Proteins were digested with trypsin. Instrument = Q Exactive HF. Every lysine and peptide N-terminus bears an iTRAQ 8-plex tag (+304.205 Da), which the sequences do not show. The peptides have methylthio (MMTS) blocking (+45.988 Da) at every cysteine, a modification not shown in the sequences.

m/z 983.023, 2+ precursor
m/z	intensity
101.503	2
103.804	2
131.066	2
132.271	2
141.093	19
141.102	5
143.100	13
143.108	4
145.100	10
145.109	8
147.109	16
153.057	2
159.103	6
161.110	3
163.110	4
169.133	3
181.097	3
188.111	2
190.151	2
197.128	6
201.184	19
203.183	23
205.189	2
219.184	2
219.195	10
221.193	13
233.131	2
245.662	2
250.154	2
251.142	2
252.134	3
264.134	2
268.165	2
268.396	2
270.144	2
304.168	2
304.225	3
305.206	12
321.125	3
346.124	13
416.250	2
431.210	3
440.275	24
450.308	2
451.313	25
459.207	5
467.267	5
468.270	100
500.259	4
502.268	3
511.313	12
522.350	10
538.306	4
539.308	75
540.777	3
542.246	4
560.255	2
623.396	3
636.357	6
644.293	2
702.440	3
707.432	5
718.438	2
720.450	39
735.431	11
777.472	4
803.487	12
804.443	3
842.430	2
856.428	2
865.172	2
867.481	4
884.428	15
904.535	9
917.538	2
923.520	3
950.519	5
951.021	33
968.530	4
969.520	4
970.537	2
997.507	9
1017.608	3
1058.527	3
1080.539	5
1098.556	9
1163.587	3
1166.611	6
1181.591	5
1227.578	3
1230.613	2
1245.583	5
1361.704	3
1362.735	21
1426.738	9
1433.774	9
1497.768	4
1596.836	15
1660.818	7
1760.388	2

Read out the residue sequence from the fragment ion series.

Precursor: m/z 983.023; charge: 2+; neutral mass: 1964.031 Da.

y ions: C-terminus first, starting mass water plus a proton (19.018):
y1 451.313: +432.295 = K(+304.21)
y2 522.350: +71.037 = A
y3 623.396: +101.046 = T
y4 720.450: +97.054 = P
y5 867.481: +147.031 = M(+15.99)
y6 968.530: +101.049 = T
y8 1230.613: +262.083 = maybe C(+45.99) + L/I, or D + F, or M + M; order not shown
y10 1426.738: +196.125 = maybe P + V; order not shown
y11 1497.768: +71.030 = A
Remainder from the last y ion to MH+: 467.27 = Y with the terminal +304.21

b ions: N-terminus first, starting mass one proton (1.007):
b1 468.270: +467.263 = Y with the terminal +304.21
b2 539.308: +71.038 = A
b3 636.357: +97.049 = P
b4 735.431: +99.074 = V
b5 884.428: +148.997 = C(+45.99)
b6 997.507: +113.079 = L/I
b7 1098.556: +101.049 = T
b8 1245.583: +147.027 = M(+15.99)

Match = YAPVCITM[Oxidation]PTAK, mass (calc.) = 1964.039 Da. The mass differences alone cannot distinguish L from I.

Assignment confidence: high
Annotated peaks:
mz,ion
169.133,internal-PV-CO
197.128,internal-PV
252.134,internal-PTA-H2O
268.165,internal-APV
270.144,internal-PTA
346.124,internal-PVC
440.275,a1
451.313,y1
459.207,internal-PVCI
468.270,b1
511.313,a2
522.350,y2
539.308,b2
560.255,internal-PVCIT
623.396,y3
636.357,b3
702.440,y4-H2O
707.432,a4
720.450,y4
735.431,b4
803.487,y5-CH4SO
856.428,a5
867.481,y5
884.428,b5
904.535,y6-CH4SO
950.519,y6-H2O
951.021,parent-CH4SO^2
968.530,y6
997.507,b6
1080.539,b7-H2O
1098.556,b7
1166.611,y8-CH4SO
1181.591,b8-CH4SO
1227.578,b8-H2O
1230.613,y8
1245.583,b8
1362.735,y10-CH4SO
1426.738,y10
1433.774,y11-CH4SO
1497.768,y11